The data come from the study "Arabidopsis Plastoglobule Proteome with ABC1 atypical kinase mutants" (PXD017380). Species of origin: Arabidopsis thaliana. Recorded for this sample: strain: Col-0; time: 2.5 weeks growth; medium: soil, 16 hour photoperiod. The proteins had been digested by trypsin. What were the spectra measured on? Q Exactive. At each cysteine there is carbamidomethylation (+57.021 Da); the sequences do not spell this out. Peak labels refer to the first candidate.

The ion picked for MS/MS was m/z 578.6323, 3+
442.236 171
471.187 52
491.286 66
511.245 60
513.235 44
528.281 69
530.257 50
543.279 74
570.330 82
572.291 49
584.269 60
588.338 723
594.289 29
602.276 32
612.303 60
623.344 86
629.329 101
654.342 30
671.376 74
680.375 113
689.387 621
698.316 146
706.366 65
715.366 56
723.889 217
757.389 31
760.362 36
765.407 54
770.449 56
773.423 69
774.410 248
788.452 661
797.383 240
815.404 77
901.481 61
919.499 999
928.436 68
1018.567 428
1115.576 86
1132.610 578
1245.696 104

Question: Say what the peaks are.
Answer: 442.236 internal PTDK, 471.187 b5-H2O, 491.286 y4, 570.330 y5-H2O, 584.269 b6-H2O, 588.338 y5, 602.276 b6, 671.376 y6-H2O, 680.375 y12(2+), 689.387 y6, 698.316 b7-H2O, 723.889 y13(2+), 765.407 y14-H2O(2+), 770.449 y7-H2O, 774.410 y14(2+), 788.452 y7, 797.383 b8-H2O, 901.481 y8-H2O, 919.499 y8, 1018.567 y9, 1115.576 y10-NH3, 1132.610 y10, 1245.696 y11

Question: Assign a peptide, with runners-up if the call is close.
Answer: DATSNLNVMVTPTDKK
How sure: firm, 99%